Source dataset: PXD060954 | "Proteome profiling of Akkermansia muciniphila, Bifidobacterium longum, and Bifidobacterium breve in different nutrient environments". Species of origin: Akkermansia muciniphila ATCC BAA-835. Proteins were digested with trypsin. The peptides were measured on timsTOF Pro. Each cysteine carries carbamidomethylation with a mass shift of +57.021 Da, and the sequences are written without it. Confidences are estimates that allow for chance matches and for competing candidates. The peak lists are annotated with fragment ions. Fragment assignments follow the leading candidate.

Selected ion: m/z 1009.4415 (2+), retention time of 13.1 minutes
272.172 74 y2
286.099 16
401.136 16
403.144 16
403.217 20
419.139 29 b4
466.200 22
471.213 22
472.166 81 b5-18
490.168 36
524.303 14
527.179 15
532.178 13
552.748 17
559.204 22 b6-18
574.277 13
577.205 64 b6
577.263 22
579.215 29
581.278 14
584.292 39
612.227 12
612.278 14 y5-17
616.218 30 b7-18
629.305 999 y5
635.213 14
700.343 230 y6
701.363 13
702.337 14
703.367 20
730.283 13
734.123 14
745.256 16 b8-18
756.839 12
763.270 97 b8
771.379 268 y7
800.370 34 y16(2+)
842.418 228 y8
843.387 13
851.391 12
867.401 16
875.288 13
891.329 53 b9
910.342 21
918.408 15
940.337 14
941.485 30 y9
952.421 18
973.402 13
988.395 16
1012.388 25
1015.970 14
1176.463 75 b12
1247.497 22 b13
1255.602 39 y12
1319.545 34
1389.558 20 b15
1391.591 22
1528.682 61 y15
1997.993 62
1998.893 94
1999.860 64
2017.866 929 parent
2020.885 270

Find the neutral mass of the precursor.
Take the m/z, subtract 1.00728, multiply what remains by 2, and you get 2016.868 Da.

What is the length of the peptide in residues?
Residue count: 20.

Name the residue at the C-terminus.
Arginine, i.e. R.

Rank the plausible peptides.
DSDTASGEQEGVAAAPEMPR
Certainty: 99%

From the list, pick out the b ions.
b4, b6, b8, b9, b12, b13 and b15.

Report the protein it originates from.
Peptidoglycan glycosyltransferase (Amuc_0514, B2UNY2), residues 66 to 85.